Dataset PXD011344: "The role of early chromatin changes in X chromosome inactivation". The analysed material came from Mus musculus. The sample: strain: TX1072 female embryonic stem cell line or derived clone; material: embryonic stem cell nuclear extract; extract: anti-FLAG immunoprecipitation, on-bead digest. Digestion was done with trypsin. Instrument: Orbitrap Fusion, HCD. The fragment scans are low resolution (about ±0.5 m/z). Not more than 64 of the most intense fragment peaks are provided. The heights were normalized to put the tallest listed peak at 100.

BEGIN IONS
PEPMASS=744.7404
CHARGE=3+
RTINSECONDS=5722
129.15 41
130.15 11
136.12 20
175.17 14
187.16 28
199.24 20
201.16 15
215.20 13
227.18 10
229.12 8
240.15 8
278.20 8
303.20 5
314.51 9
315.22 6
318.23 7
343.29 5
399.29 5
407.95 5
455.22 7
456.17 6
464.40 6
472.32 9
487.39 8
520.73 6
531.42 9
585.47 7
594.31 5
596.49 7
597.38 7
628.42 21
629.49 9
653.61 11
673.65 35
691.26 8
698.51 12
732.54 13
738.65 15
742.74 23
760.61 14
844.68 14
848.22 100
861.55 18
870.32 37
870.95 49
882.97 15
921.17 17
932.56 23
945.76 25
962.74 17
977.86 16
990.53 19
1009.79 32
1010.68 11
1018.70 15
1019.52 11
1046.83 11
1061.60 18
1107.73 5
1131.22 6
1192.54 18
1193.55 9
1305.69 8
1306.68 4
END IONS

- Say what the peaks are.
  175.17 = y1, 187.16 = a2, 215.20 = b2, 303.20 = y2, 315.22 = a3, 343.29 = b3, 399.29 = y3-NH3, 407.95 = b7 2+, 464.40 = b8 2+, 472.32 = b4, 487.39 = y4, 520.73 = b9 2+, 531.42 = y9 2+, 585.47 = b5, 653.61 = y11 2+, 673.65 = y17 3+, 732.54 = y6, 760.61 = y13 2+, 861.55 = y7, 932.56 = y8, 945.76 = y16 2+, 1009.79 = y17 2+, 1061.60 = y9, 1192.54 = y10, 1193.55 = y10 13C, 1305.69 = y11, 1306.68 = y11 13C

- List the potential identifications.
  TLKEIQTLLMEAENMALKR
Assignment confidence: secure, 99%
Other possibilities: none close